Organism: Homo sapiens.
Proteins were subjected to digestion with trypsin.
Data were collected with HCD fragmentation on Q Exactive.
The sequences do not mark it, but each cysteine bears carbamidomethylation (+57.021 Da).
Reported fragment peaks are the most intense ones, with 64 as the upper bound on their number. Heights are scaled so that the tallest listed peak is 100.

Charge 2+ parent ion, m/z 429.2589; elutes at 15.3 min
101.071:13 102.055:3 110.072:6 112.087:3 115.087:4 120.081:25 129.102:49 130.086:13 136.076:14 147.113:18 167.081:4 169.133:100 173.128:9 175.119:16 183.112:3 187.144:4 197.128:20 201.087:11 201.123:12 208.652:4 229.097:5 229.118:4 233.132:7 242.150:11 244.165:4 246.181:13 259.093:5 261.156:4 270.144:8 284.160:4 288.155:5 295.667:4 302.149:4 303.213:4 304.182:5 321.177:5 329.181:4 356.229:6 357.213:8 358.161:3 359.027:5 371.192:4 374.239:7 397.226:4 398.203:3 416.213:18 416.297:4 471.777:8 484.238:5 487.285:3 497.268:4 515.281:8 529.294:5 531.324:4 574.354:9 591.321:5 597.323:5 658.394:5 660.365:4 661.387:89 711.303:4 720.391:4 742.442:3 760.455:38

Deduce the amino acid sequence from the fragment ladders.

A precursor at m/z 429.2589 with charge 2+ means a neutral mass of 856.503 Da.

y ions in order from the C-terminus, measured from water plus a proton (19.018):
y1 147.113: +128.095 = K
y2 246.181: +99.068 = V
y3 374.239: +128.058 = Q
y5 574.354: +200.115 = a gap (could be L/I + S, or T + V, in either order)
y6 661.387: +87.033 = S
y7 760.455: +99.068 = V
Taking the last y ion from MH+ leaves 97.06 = P

The b ions, taken from the N-terminus, build up from a proton (1.007):
b2 197.128: +196.121 = a gap (could be P + V, in either order)
b3 284.160: +87.032 = S
b4 371.192: +87.032 = S

Across the two ladders, b 371.192 to the complement of y 374.239: 113.09 = L/I

So the match is PVSSLQVK, and its mass works out to 856.502 Da. The masses do not tell L from I, so that choice is not read from the ladders.

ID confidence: 99%
Assignments: 101.071 imm Q | 129.102 y1-H2O | 130.086 y1-NH3 | 147.113 y1 | 169.133 a2 | 173.128 int SL-CO | 183.112 int SL-H2O | 197.128 b2 | 201.123 int SL | 242.150 int LQ | 244.165 y4 2+ | 246.181 y2 | 270.144 int SSL-H2O | 284.160 b3 | 288.155 int SSL | 329.181 int SLQ | 356.229 y3-H2O | 357.213 y3-NH3 | 371.192 b4 | 374.239 y3 | 416.213 int SSLQ | 574.354 y5 | 661.387 y6 | 742.442 y7-H2O | 760.455 y7